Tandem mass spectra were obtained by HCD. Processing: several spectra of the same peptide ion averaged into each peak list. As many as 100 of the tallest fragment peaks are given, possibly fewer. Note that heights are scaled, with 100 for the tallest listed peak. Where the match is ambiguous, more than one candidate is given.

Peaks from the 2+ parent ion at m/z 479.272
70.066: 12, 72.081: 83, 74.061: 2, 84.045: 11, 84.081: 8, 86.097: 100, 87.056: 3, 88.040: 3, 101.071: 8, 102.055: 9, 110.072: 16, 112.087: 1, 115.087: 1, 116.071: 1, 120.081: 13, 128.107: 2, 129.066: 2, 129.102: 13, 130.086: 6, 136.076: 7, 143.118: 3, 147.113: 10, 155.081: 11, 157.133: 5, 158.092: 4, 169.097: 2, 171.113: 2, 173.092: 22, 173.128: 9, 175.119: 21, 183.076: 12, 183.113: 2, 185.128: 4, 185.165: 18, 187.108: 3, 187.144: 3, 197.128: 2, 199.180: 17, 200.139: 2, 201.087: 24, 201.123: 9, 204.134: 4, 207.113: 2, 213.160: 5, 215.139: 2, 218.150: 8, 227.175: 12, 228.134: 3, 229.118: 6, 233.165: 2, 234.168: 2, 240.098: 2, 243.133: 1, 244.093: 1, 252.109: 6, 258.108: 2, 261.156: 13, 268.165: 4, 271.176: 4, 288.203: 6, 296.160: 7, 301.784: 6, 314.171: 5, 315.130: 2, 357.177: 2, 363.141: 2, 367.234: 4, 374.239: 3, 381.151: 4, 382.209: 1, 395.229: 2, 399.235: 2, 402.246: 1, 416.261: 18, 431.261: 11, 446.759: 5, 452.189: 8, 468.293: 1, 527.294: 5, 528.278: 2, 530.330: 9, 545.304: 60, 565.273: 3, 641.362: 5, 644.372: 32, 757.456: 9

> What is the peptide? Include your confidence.
EALVEQLR, 99%

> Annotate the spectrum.
- 86.097: L/I immonium
- 72.081: V immonium
- 545.304: y_4
- 644.372: y_5
- 201.087: b_2
- 173.092: a_2
- 175.119: y_1
- 185.165: int(LV-CO)
- 416.261: y_3
- 183.076: b_2-H2O
- 84.045: E-H2O immonium
- 757.456: y_6
- 102.055: a_1
- 201.123: int(VE-CO)
- 101.071: Q immonium
- 296.160: b_3-H2O
- 229.118: int(VE)
- 288.203: y_2
- 157.133: int(AL-CO)
- 314.171: b_3
- 213.160: int(LV)
- 527.294: y_4-H2O
- 158.092: y_1-NH3
- 185.128: int(AL)
- 271.176: y_2-NH3
- 399.235: y_3-NH3
- 528.278: y_4-NH3
- 395.229: b_4-H2O
- 258.108: int(EQ)
- 357.177: int(VEQ)
- 240.098: int(EQ-H2O)
- 112.087: R-NH3 immonium

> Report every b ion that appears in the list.
b2 and b3.

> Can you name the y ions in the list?
y1, y2, y3, y4, y5 and y6.

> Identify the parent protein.
Diguanylate cyclase DgcP (dgcP, P76245), residues 157 to 164.

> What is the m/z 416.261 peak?
Assignment for m/z 416.261: y_3, i.e. the last 3 residues (QLR), charge 1+.